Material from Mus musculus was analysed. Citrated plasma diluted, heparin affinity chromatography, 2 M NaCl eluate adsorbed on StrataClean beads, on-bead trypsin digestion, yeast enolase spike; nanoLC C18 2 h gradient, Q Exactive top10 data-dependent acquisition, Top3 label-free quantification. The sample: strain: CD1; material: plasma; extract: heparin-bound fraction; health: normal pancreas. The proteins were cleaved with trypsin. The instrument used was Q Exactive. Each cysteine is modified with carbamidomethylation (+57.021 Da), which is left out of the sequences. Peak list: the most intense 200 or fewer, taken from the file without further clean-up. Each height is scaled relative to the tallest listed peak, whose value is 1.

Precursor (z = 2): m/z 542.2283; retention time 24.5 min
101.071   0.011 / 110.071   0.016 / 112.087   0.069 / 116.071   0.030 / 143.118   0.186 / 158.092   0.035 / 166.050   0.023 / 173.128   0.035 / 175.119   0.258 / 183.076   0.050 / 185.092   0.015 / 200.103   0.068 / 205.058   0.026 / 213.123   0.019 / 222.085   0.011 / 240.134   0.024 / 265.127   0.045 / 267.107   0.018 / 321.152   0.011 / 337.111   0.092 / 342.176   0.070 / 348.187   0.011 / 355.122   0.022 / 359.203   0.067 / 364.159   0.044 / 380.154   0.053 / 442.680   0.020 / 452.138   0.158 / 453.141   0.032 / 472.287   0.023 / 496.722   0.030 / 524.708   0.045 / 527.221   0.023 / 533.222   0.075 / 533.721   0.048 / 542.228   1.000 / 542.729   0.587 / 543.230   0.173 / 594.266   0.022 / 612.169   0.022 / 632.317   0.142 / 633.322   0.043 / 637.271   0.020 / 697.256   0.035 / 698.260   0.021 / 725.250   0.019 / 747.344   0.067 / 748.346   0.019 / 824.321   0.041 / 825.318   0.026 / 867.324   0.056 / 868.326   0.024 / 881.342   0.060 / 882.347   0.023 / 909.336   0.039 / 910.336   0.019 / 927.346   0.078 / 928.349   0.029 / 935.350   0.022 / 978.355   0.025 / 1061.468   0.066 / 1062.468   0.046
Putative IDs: {"AQDDCLPSR and a sodium ion in place of a proton (+21.982 Da), position not fixed by the fragments": "fairly high, 90%"}
Observed mass: 1082.442 Da
Explained peaks: 542.228 -> prec++, 542.729 -> prec++ M+1, 175.119 -> y1+, 543.230 -> prec++ M+2, 452.138 -> b4+, 632.317 -> y5+, 337.111 -> b3+, 533.222 -> prec-H2O++, 342.176 -> y3-NH3+, 112.087 -> immonium R-NH3, 200.103 -> b2+, 359.203 -> y3+, 747.344 -> y6+, 881.342 -> a8+, 867.324 -> y7-NH3+, 183.076 -> b2-NH3+, 533.721 -> prec-H2O++ M+1, 633.322 -> y5+ M+1, 909.336 -> b8+, 697.256 -> a6+, 158.092 -> y1-NH3+, 453.141 -> b4+ M+1, 868.326 -> y7-NH3+ M+1, 472.287 -> y4+, 882.347 -> a8+ M+1, 612.169 -> b5+, 698.260 -> a6+ M+1, 442.680 -> y7++, 748.346 -> y6+ M+1, 910.336 -> b8+ M+1, 725.250 -> b6+, 185.092 -> internal-PS, 101.071 -> immonium Q